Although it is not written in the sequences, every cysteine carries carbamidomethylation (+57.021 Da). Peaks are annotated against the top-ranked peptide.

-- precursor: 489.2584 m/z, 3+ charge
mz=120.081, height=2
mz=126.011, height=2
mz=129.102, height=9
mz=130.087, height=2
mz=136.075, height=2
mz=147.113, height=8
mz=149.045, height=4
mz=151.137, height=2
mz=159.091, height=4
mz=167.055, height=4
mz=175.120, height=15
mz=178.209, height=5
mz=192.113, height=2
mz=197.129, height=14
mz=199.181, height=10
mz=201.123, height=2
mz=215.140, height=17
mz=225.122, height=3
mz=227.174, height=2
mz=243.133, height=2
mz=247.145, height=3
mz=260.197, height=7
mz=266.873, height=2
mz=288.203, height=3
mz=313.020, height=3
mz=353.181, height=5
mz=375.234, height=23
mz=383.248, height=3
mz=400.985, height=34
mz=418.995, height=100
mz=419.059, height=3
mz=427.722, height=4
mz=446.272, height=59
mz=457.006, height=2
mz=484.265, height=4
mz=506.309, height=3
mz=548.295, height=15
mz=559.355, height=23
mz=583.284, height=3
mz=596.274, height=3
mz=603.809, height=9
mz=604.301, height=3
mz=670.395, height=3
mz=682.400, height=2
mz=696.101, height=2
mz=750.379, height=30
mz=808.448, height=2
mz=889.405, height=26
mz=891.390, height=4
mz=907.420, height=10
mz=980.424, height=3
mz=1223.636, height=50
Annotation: [(175.120, "y1+"), (288.203, "y2+"), (375.234, "y3+"), (446.272, "y4+"), (559.355, "y5+"), (427.722, "y8++"), (484.265, "y9++"), (548.295, "y10++"), (1223.636, "y11+"), (243.133, "b2+"), (907.420, "b8+"), (750.379, "y7-NH3+"), (603.809, "y11-NH3++"), (225.122, "b2-H2O+"), (353.181, "b3-H2O+"), (889.405, "b8-H2O+"), (215.140, "a2+"), (201.123, "internal-LS")]
Likeliest peptide: EIQQLSGEIASLR, carrying a sodium ion in place of a proton (+21.982 Da) at an undetermined site
Est. probability: 90%
Protein match: Ribosome-binding protein 1-like isoform X1 (LOC113504836, A0A7E5WSG9); Taxon: Trichoplusia ni; Precursor neutral mass: 1464.753 Da

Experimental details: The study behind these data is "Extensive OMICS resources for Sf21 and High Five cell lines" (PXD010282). The study's record names Spodoptera frugiperda and Trichoplusia ni. Conditions of this sample: strain: High Five; material: cells; extract: tryptic peptides, high pH reversed-phase prefractionated; method: MaxQuant Andromeda peak list, HCD FTMS. The digest was prepared with trypsin. Peaks come from MaxQuant's processed lists, in which most multiply charged fragments are given as 1+.